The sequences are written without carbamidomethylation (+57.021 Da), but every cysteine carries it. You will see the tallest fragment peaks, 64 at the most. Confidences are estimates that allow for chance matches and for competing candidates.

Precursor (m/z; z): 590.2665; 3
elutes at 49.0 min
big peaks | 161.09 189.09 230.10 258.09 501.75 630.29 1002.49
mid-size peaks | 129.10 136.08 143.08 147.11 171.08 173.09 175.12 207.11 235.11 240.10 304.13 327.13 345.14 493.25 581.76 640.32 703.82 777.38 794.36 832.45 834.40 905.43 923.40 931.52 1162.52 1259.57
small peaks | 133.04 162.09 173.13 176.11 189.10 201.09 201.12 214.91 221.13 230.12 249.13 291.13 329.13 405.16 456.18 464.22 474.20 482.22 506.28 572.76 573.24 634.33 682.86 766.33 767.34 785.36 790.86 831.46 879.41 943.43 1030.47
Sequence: STSSFPCPAGHFNGFR
Estimated probability: 99%
Formula: C78H109N23O23S | Calculated monoisotopic mass: 1767.7787 Da | Bonds covered: 11 of 15 | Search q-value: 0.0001 | Species: Homo sapiens | Observed mass: 1767.778 Da | Stretches of unproven order: S1-T2, N13-F15
Ion assignments:
m/z 175.12: y1+
m/z 493.25: y4+
m/z 640.32: y5+
m/z 777.38: y6+
m/z 834.40: y7+
m/z 905.43: y8+
m/z 1002.49: y9+
m/z 501.75: y9++
m/z 1162.52: y10+
m/z 581.76: y10++
m/z 1259.57: y11+
m/z 630.29: y11++
m/z 703.82: y12++
m/z 790.86: y14++
m/z 189.09: b2+
m/z 171.08: b2-H2O+
m/z 345.14: b4-H2O+
m/z 161.09: a2+
m/z 207.11: internal-SF-CO
m/z 235.11: internal-SF
m/z 329.13: internal-CPA
m/z 133.04: C(cam) immonium

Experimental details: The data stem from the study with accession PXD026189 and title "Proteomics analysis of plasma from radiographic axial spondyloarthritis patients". This sample is of Homo sapiens origin. The peptides result from digestion with trypsin. Spectra from Q Exactive HF.